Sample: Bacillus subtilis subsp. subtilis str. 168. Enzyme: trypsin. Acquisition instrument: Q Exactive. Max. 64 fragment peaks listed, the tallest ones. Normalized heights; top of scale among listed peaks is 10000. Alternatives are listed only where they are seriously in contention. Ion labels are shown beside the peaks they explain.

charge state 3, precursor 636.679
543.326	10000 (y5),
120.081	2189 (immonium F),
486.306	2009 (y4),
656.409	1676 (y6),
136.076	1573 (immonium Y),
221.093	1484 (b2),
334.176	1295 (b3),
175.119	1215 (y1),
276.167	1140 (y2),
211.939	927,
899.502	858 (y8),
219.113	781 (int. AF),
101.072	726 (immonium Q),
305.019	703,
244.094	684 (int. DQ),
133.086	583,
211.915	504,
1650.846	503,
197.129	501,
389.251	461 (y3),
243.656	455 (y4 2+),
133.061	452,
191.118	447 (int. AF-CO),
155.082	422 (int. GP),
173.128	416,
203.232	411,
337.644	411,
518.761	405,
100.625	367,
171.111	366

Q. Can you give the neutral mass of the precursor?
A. It comes to 1907.015 Da, via (m/z − 1.00728) × 3.

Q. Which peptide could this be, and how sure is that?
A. YGLVAFASSLDQIGPITR, high, 99%

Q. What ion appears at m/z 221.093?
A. Peak m/z 221.093 -> b2: the first 2 residues (YG), charge 1+.

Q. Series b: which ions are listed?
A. b2 and b3.

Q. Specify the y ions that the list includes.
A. y1, y2, y3, y4, y5, y6 and y8.

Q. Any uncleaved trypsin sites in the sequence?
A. There are none.